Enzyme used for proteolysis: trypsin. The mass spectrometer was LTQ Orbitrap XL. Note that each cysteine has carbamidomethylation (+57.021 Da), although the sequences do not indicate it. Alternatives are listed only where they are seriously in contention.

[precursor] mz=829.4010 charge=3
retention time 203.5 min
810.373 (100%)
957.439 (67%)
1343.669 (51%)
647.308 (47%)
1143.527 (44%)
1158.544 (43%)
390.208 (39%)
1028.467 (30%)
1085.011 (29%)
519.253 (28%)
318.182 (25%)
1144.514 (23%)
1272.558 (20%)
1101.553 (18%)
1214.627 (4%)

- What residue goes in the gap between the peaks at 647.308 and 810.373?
  Gap 163.065: tyrosine (Y), residue mass 163.063.

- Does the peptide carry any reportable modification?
  Negative.

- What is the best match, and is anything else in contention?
  GIFLCRPQEIEWFYQEGASR, 0.99

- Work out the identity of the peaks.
  y4 = 390.208, y5 = 519.253, y6 = 647.308, y7 = 810.373, y8 = 957.439, y9 = 1143.527, y10 = 1272.558, y16^2 = 1028.467, y17^2 = 1085.011, y18^2 = 1158.544, b3 = 318.182, b9 = 1101.553, b10 = 1214.627, b11 = 1343.669

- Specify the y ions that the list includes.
  y4, y5, y6, y7, y8, y9, y10, y16, y17 and y18.

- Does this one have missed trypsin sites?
  None were missed.

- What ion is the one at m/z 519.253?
  The ion at m/z 519.253 is y5, corresponding to the last 5 residues (EGASR), charge 1+.